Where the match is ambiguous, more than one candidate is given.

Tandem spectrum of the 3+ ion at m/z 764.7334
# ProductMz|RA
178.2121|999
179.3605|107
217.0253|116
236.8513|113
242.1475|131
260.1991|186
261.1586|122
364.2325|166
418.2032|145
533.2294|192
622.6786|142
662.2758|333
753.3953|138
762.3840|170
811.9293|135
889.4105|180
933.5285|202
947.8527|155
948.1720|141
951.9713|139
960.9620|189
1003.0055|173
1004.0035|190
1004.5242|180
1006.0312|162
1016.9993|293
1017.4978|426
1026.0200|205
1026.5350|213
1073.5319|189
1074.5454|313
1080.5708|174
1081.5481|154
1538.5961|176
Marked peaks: 260.1991 is y2 +LK, 1004.5242 is y8, 762.3840 is y13++, 811.9293 is y14++ +V, 1026.0200 is y17++ +GK(+114.04)E, 242.1475 is b2 +LQ, 1016.9993 is b17++, 1073.5319 is b18++ +L, 753.3953 is y13-H2O++, 1017.4978 is y17-NH3++, 1081.5481 is y18-NH3++
Potential peptides:
1) LQGK(+114.04)EVGVYEALKDDSWLK: 90%
Formula: C103H162N26O33
Share of listed intensity explained: 31%
Bond coverage: 6 of 18
Protein: Malate dehydrogenase, cytoplasmic (MDH1, P40925)
Measured neutral mass: 2291.178 Da

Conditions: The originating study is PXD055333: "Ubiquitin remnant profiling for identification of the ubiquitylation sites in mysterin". Sampled organism(s): Homo sapiens. Conditions of this sample: strain: HEK293T; material: cells; genotype: mysterin RING finger mutant (H4014N) overexpression; extract: K-ε-GG ubiquitin remnant peptide enrichment. Peptides were generated by digestion with trypsin. The mass spectrometer used was Orbitrap Fusion Lumos, with HCD as the fragmentation method.